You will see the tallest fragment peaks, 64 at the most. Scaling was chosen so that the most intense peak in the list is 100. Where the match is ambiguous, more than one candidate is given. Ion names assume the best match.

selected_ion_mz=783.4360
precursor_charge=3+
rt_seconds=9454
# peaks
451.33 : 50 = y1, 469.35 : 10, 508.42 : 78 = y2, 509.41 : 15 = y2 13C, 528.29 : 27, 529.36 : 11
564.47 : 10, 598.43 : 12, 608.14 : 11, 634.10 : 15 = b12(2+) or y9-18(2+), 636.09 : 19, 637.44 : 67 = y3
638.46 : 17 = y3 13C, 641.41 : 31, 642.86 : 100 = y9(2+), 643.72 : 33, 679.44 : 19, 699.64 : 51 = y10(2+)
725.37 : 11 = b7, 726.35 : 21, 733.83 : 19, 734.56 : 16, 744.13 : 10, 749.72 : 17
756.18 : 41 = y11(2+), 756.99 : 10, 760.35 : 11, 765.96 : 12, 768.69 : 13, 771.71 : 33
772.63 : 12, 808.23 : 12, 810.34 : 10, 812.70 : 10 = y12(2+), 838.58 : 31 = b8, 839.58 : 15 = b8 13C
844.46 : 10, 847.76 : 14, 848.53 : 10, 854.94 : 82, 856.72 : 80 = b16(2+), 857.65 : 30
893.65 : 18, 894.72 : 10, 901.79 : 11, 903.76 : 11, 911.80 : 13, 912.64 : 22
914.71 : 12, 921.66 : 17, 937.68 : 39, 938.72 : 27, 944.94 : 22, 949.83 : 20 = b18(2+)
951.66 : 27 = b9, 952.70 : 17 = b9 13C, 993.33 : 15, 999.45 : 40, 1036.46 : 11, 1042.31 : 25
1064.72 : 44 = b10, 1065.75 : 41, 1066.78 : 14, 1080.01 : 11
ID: LQNGLQALLISDLSNMEGK[+304.2071]
Confidence: almost certain, 99%
Modifications: a TMTpro tag on K19; Error: +5.1 ppm; Bond coverage: 7 of 18; Protein: Nardilysin (NRDC, O43847); Observed mass: 2347.286 Da; Residues whose order the peaks leave open: L1-A7, S11-M16

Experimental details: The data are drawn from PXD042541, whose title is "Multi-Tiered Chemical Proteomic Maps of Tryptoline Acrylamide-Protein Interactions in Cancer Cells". The origin of the sample is Homo sapiens. Experimental condition: strain: Ramos; material: cells. The digestion used trypsin. Tandem mass spectra were obtained by CID. MS2 resolution: low (0.5 m/z tolerance).